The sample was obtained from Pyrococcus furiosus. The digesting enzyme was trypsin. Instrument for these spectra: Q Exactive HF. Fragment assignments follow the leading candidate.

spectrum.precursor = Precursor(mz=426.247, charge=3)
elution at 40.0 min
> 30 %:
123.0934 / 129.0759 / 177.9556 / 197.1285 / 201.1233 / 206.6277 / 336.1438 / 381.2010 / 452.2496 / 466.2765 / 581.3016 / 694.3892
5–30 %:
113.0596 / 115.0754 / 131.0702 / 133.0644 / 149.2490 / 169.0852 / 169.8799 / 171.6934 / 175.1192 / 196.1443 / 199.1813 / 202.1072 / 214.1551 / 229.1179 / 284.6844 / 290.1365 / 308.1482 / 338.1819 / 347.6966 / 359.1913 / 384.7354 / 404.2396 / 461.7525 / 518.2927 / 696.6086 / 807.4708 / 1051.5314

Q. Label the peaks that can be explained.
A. 175.1192: y1, 338.1819: y2, 466.2765: y3, 581.3016: y4, 694.3892: y5, 347.6966: y5++, 807.4708: y6, 404.2396: y6++, 461.7525: y7++, 518.2927: y8++, 452.2496: b4-H2O, 214.1551: a2

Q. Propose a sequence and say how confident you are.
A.
1. QILDILDKYR (0.99)